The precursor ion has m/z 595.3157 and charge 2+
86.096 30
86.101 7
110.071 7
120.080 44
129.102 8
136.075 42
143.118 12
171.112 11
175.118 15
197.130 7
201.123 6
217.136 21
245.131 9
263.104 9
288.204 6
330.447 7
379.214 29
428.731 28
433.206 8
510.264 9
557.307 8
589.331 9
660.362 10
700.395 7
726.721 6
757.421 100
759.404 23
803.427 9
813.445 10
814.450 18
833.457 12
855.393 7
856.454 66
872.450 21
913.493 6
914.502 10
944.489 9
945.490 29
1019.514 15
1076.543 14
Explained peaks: 175.118 is y1; 589.331 is y5; 660.362 is y6; 757.421 is y7; 379.214 is y7^2; 872.450 is y8; 1019.514 is y9; 510.264 is y9^2; 1076.543 is y10; 171.112 is b2; 433.206 is b4; 143.118 is a2; 263.104 is internal-FD; 86.096 is L/I immonium; 120.080 is F immonium
Plausible peptides:
1) LGFDPASDIVR - 99%
Formula: C53H84N14O17
Theoretical neutral mass: 1188.6139 Da
Error: +2.5 ppm
Source protein: Helicase-associated domain-containing protein (TGME49_215030, S8ESV7)
Precursor neutral mass: 1188.617 Da

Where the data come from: The sample was prepared from Toxoplasma gondii ME49. The sample: strain: ME49; extract: in-gel tryptic digest. The digesting enzyme was trypsin. The experiment used Orbitrap Eclipse as its mass spectrometer.